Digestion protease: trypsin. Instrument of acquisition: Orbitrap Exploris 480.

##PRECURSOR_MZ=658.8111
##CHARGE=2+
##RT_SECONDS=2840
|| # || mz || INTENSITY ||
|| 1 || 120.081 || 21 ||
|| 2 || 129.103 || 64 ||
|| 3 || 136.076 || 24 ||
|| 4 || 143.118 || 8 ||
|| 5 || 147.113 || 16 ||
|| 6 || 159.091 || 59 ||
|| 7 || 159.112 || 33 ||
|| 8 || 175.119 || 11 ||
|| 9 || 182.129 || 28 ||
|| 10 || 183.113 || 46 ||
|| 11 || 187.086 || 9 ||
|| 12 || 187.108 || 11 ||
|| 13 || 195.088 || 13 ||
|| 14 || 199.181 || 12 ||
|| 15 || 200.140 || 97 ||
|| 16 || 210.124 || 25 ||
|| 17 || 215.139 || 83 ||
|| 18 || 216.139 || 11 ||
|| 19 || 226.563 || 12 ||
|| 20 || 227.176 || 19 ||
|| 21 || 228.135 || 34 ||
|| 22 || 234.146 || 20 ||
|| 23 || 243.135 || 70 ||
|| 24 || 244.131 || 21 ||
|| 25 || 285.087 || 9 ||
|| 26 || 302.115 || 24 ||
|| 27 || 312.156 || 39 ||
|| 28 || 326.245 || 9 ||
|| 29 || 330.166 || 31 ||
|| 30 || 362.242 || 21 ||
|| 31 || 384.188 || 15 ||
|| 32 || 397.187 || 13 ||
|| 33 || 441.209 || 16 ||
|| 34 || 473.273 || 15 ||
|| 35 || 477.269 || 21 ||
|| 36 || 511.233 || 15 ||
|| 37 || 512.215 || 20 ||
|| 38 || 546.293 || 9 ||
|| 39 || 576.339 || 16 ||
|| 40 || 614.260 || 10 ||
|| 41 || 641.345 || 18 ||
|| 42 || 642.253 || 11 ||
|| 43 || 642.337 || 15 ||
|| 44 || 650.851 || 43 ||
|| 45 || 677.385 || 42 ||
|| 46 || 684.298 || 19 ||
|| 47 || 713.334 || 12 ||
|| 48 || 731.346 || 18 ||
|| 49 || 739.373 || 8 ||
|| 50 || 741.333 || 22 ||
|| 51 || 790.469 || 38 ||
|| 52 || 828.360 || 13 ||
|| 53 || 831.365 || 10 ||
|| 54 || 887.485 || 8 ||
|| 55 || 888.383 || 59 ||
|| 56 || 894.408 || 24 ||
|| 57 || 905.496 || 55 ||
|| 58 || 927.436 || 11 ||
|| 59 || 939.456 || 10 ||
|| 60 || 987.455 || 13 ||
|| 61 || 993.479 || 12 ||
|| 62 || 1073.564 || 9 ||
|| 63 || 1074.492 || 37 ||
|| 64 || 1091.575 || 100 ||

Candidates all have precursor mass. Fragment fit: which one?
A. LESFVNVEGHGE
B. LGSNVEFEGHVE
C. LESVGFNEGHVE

C, LESVGFNEGHVE. Number of matched b and y ions: 4 for A, 2 for B and 9 for C.

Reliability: firm
What each peak is: [(215.14, "a2"), (243.14, "b2"), (888.38, "y8"), (312.16, "b3-H2O"), (1074.49, "y10"), (330.17, "b3"), (244.13, "SVG internal"), (120.08, "imm F"), (684.30, "y6"), (441.21, "y4"), (384.19, "y3"), (987.46, "y9"), (831.37, "y7")]